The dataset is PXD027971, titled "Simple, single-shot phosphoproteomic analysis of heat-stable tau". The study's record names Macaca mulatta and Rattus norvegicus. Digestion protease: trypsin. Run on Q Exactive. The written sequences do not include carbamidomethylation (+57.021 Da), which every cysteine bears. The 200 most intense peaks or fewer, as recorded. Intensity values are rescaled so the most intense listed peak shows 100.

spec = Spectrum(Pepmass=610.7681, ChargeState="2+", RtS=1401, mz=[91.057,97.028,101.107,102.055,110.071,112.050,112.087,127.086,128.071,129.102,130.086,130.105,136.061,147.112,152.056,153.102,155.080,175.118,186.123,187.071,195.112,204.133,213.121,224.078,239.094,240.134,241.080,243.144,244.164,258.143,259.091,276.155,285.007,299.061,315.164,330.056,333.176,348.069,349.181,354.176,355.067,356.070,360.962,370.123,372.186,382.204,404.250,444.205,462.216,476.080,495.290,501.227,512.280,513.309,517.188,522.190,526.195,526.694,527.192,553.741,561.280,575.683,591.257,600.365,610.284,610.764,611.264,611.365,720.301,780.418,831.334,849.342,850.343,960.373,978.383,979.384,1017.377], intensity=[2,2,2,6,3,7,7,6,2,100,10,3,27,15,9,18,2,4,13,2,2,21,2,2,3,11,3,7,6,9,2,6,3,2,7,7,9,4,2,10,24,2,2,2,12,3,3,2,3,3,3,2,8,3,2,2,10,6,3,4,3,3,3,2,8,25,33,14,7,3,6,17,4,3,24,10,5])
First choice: GGKEEEEEEGK, very strong
Formula: C48H77N13O24; Calculated mass: 1219.5204 Da; Bond coverage: 9 of 10; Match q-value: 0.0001; From protein: Secretogranin-1 (Chgb, O35314); Residues: 159-169; Order not shown by the fragments: none
Ions assigned: 101.11: imm. K; 102.06: imm. E; 129.10: y1-H2O; 130.09: y1-NH3; 130.11: y1-H2O iso1; 147.11: y1; 186.12: y2-H2O; 204.13: y2; 243.14: b3; 315.16: y3-H2O; 333.18: y3; 354.18: b4-H2O; 372.19: b4; 444.21: y4-H2O; 462.22: y4; 501.23: b5; 553.74: y9²⁺; 591.26: y5; 610.76: precursor²⁺; 611.26: precursor²⁺ iso1; 720.30: y6; 831.33: y7-H2O; 849.34: y7; 850.34: y7 iso1; 960.37: y8-H2O; 978.38: y8; 979.38: y8 iso1